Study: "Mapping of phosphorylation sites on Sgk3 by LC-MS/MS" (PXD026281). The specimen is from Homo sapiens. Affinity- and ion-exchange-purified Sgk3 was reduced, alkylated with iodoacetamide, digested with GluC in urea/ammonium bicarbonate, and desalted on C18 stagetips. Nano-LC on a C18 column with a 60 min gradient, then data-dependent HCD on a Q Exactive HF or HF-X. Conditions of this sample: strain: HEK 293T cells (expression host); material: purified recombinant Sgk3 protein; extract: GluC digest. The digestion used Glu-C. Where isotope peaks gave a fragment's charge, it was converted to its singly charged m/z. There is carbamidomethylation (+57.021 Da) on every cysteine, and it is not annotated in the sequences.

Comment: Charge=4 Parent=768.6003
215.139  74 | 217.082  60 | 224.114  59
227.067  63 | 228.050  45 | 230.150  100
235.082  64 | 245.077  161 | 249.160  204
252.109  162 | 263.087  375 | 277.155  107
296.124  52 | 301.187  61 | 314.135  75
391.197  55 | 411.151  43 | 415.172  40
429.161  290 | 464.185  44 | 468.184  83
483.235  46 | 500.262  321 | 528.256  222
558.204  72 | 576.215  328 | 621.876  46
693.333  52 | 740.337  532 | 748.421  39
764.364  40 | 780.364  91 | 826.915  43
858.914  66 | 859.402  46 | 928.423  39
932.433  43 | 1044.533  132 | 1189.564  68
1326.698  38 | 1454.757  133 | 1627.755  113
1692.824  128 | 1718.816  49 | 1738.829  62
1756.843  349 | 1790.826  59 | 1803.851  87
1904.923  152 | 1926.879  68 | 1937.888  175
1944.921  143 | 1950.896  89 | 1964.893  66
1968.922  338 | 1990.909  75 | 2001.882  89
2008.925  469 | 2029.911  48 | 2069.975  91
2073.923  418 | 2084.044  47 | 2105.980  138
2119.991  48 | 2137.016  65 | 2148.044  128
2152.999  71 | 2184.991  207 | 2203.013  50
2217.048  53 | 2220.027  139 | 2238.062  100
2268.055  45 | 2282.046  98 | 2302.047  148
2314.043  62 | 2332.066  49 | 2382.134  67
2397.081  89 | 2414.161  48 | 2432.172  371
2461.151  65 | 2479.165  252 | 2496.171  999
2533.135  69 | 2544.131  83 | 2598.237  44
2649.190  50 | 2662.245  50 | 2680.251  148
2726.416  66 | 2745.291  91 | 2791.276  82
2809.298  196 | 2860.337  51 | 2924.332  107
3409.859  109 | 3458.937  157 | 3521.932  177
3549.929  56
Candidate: LYNHPDVRAFLQM[Oxidation]DSPKHQSDPSEDE
Conf.: 0.90
Lower-ranked matches: none
Elemental formula: C131H195N37O47S
Monoisotopic mass: 3070.3727 Da
Error: -0.2 ppm
Share of listed intensity explained: 48%
Cleavages seen: 12 of 25
Precursor neutral mass: 3070.372 Da
Residues the ladder does not order: L1-Y2, P5-D6, V7-L11, M13-D14, P16-D21, P22-S23
Ion assignments: 2496.171: b21+; 740.337: b6+; 263.087: y2+; 2432.172: b21-CH4SO+; 576.215: y5+; 500.262: a4+; 429.161: int(DPSE); 2479.165: b21-NH3+; 528.256: b4+; 249.160: a2+; 2809.298: b24+; 245.077: y2-H2O+; 2680.251: b23+; 1454.757: b12+; 2148.044: b18-H2O+; 2924.332: b25+; 277.155: b2+; 2745.291: b24-CH4SO+; 1803.851: b15+; 468.184: int(HQSD); 2544.131: y22+; 2791.276: b24-H2O+; 314.135: int(PSE); 558.204: y5-H2O+; 858.914: b14++; 2314.043: y20-H2O+; 391.197: b3+; 693.333: int(PKHQSD); 296.124: int(PSE-H2O); 2860.337: b25-CH4SO+; 2662.245: b23-H2O+; 2332.066: y20+; 2268.055: y20-CH4SO+; 464.185: int(NHPD); 415.172: int(YNH); 1326.698: b11+